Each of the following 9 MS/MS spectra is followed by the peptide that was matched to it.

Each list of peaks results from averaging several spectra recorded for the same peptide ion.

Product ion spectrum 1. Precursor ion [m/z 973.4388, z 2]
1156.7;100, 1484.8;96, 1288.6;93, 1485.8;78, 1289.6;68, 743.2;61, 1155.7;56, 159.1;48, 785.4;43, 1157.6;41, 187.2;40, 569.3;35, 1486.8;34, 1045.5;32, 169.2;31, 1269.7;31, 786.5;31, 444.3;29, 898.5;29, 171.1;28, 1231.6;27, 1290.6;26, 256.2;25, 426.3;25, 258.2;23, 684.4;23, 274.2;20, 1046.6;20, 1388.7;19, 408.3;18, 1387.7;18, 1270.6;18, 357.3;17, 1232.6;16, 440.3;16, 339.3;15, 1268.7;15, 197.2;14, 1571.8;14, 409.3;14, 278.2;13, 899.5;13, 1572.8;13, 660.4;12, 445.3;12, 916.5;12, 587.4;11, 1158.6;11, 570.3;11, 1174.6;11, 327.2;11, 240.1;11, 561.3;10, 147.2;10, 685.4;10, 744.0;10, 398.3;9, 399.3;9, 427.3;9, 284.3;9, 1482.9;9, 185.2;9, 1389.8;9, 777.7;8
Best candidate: SVSTSPVGGEFLTDC(cam)MMK
Est. probability: 99%
Intensity explained: 60%
Peak annotations: 147.2 y1+, 159.1 a2+, 169.2 b2-H2O+, 187.2 b2+, 256.2 b3-H2O+, 274.2 b3+, 278.2 y2+, 357.3 b4-H2O+, 409.3 y3+, 444.3 b5-H2O+, 445.3 b5-H2O+ M+1, 569.3 y4+, 570.3 y4+ M+1, 684.4 y5+, 685.4 y5+ M+1, 743.2 y13++, 785.4 y6+, 898.5 y7+, 899.5 y7+ M+1, 1045.5 y8+, 1046.6 y8+ M+1, 1174.6 y9+, 1231.6 y10+, 1232.6 y10+ M+1, 1288.6 y11+, 1289.6 y11+ M+1, 1387.7 y12+, 1388.7 y12+ M+1, 1484.8 y13+, 1485.8 y13+ M+1, 1571.8 y14+, 1572.8 y14+ M+1

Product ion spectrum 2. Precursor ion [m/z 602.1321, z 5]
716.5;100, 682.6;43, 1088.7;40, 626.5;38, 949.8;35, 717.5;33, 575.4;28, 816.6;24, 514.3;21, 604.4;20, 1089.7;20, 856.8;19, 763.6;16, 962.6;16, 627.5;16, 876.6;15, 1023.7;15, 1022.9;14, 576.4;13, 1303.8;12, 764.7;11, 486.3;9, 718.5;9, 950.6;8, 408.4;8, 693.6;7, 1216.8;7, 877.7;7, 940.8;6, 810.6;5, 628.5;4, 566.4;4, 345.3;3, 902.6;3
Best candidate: RPYSVLVFFDAASLHSKPDLHLPQLR
Est. probability: 90%
Intensity explained: 77%
Peak annotations: 408.4 b7++, 486.3 b4-H2O+, 575.4 a5+, 626.5 y5+, 627.5 y5+ M+1, 682.6 y18+++, 716.5 b6+, 717.5 b6+ M+1, 763.6 y6+, 856.8 y15++, 876.6 y7+, 877.7 y7+ M+1, 940.8 y17-H2O++, 949.8 y17++, 962.6 b8+, 1022.9 y18++, 1088.7 y9+, 1089.7 y9+ M+1, 1216.8 y10+, 1303.8 y11+

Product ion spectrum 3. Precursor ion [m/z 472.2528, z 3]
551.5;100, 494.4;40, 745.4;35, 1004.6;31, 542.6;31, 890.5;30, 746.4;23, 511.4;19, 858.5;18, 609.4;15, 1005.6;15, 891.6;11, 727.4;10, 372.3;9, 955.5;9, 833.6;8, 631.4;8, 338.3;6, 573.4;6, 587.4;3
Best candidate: SILPNGSHDHPLK
Est. probability: 99%
Intensity explained: 66%
Peak annotations: 494.4 y4+, 542.6 y10-H2O++, 551.5 y10++, 609.4 y5+, 833.6 y7+, 890.5 y8+, 891.6 y8+ M+1, 1004.6 y9+, 1005.6 y9+ M+1

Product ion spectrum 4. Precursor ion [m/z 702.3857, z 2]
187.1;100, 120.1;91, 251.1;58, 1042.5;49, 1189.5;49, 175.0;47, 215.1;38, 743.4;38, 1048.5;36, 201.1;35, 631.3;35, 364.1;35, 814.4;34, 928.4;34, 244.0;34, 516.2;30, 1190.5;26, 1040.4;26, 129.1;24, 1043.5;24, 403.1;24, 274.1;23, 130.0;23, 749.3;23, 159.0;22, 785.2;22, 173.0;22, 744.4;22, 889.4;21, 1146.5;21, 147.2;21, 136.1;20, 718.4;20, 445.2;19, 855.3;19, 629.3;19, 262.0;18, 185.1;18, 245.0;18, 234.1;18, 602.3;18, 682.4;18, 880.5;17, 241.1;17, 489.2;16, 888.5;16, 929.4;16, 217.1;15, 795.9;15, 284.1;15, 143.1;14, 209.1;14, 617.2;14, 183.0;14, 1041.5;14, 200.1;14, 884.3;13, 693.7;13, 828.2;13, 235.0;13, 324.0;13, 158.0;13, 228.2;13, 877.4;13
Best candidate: TLFNNANLIVER
Est. probability: 99%
Intensity explained: 42%
Peak annotations: 120.1 F immonium, 158.0 y1-NH3+, 175.0 y1+, 187.1 a2+, 215.1 b2+, 403.1 y3+, 516.2 y4+, 629.3 y5+, 743.4 y6+, 744.4 y6+ M+1, 814.4 y7+, 888.5 b8+, 928.4 y8+, 929.4 y8+ M+1, 1042.5 y9+, 1043.5 y9+ M+1, 1189.5 y10+, 1190.5 y10+ M+1

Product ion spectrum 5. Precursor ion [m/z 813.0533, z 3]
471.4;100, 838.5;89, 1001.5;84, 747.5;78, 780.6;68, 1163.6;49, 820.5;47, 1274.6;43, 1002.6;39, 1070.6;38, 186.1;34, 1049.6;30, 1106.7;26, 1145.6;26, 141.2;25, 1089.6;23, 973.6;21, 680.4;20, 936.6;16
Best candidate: SAVDHLSQYSGEGGGGGMLYVPAGK
Est. probability: 90%
Intensity explained: 96%
Peak annotations: 141.2 b2-H2O+, 186.1 y2-H2O+, 471.4 y5+, 747.5 y7+, 780.6 b17++, 820.5 b8-H2O+, 838.5 b8+, 973.6 a9+, 1001.5 b9+, 1002.6 b9+ M+1, 1049.6 y11+, 1070.6 b10-H2O+, 1089.6 y12-NH3+, 1106.7 y12+, 1145.6 b11+, 1163.6 y13+, 1274.6 b12+

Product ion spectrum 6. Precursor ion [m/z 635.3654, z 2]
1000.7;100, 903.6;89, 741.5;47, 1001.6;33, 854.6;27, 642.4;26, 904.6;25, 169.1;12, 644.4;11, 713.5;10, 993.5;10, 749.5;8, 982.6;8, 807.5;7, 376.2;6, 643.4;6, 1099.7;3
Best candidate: VAVPPGSTAMVLK
Est. probability: 90%
Intensity explained: 63%
Peak annotations: 644.4 y6-H2O+, 749.5 y7+, 903.6 y9+, 904.6 y9+ M+1, 1000.7 y10+, 1001.6 y10+ M+1, 1099.7 y11+

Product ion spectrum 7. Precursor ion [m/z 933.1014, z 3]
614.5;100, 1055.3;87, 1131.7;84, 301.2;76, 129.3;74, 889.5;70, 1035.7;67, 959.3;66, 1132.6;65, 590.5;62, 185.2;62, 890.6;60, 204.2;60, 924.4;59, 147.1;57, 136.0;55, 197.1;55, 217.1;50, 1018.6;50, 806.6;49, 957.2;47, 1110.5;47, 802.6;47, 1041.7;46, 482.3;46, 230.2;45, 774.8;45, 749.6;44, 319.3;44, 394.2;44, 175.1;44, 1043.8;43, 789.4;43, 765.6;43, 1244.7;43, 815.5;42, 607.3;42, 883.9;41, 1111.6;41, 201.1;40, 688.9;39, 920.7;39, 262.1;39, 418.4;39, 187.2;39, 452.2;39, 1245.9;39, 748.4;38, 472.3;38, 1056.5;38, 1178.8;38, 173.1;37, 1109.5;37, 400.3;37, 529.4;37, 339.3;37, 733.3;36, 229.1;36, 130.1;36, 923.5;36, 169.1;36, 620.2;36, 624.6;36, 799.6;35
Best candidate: TDSEGGFETDAVATAN(deam)VLESSTPVVDGK
Est. probability: 90%
Intensity explained: 26%
Peak annotations: 147.1 y1+, 204.2 y2+, 217.1 b2+, 319.3 y3+, 418.4 y4+, 614.5 y6+, 802.6 y8+, 889.5 y9+, 924.4 b9+, 1018.6 y10+, 1110.5 b11+, 1111.6 b11+ M+1, 1131.7 y11+, 1132.6 y11+ M+1

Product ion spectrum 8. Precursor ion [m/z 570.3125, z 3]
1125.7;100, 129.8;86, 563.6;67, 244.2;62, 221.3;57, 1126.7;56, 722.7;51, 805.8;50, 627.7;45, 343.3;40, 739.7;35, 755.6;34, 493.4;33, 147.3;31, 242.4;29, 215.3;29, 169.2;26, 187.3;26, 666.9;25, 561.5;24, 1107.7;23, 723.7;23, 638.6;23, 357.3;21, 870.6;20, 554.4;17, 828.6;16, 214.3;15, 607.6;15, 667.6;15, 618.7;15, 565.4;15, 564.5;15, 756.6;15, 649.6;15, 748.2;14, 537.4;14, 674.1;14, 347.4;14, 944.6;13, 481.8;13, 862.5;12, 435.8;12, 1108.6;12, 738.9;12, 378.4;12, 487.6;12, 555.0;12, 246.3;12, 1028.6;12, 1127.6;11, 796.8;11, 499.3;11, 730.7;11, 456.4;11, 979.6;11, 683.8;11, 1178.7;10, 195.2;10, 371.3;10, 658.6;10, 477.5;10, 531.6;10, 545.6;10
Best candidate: VDQLKPGTN(deam)GHTLTVK
Est. probability: 99%
Intensity explained: 44%
Peak annotations: 147.3 y1+, 187.3 a2+, 215.3 b2+, 246.3 y2+, 343.3 b3+, 347.4 y3+, 435.8 y8++, 456.4 b4+, 499.3 y14+++, 561.5 y5+, 563.6 y11++, 627.7 y12++, 748.2 y14++, 755.6 y7+, 756.6 y7+ M+1, 805.8 y15++, 870.6 y8+, 1028.6 y10+, 1107.7 y11-H2O+, 1108.6 y11-H2O+ M+1, 1125.7 y11+, 1126.7 y11+ M+1

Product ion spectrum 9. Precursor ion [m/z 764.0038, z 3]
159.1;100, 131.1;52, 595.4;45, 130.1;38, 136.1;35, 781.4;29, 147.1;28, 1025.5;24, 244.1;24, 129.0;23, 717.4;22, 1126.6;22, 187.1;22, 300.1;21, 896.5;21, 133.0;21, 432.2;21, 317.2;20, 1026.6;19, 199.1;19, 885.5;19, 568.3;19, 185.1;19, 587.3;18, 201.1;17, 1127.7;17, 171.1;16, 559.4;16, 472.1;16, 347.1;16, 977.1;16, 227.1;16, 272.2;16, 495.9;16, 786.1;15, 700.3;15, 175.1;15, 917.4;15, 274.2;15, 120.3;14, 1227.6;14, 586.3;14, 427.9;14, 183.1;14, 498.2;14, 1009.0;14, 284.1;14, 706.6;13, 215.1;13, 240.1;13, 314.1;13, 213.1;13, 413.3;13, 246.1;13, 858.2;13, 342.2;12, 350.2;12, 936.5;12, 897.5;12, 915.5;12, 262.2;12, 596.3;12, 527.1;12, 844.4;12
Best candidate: SADGSWLWC(cam)TTEDSVYDAVK
Est. probability: 99%
Intensity explained: 41%
Peak annotations: 130.1 y1-NH3+, 131.1 a2+, 136.1 Y immonium, 147.1 y1+, 246.1 a3+ or y2+, 274.2 b3+, 317.2 y3+, 432.2 y4+, 586.3 b6-H2O+, 595.4 y5+, 596.3 y5+ M+1, 717.4 b7+, 781.4 y7+, 885.5 b8-H2O+, 896.5 y8+, 897.5 y8+ M+1, 1009.0 y17++, 1025.5 y9+, 1026.6 y9+ M+1, 1126.6 y10+, 1127.7 y10+ M+1, 1227.6 y11+

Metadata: The sample was obtained from Zea mays. Fragmentation | HCD. Fragment masses are of low resolution, good to about 0.5 m/z.